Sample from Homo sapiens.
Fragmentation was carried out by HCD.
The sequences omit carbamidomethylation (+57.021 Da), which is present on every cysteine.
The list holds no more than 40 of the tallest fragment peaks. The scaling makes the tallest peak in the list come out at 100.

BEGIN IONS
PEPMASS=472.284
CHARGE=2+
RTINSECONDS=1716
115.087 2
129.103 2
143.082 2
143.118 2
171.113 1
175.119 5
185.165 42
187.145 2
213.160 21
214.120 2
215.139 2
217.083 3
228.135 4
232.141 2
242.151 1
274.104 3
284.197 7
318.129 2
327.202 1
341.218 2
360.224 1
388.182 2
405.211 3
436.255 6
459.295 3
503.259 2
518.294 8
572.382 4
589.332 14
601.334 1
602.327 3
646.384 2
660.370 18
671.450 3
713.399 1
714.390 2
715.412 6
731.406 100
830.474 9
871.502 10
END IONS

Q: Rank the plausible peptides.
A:
#1 IVAAALTER	99%

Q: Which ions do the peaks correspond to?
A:
internal AA-CO: 115.087
internal AA: 143.082
internal VA-CO: 143.118
internal VA: 171.113
y1: 175.119
a2: 185.165
internal LT-CO: 187.145
b2: 213.160
internal AAA: 214.120
internal LT: 215.139
internal VAA: 242.151
b3: 284.197
internal AAAL: 327.202
y3-NH3: 388.182
y3: 405.211
y4: 518.294
y5: 589.332
y6: 660.370
y7-H2O: 713.399
y7: 731.406
y8: 830.474

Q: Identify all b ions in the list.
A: b2 and b3.

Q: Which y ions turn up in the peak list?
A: y1, y3, y4, y5, y6, y7 and y8.

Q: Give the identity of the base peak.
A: The peak at m/z 731.406 is y7: the last 7 residues (AAALTER), charge 1+.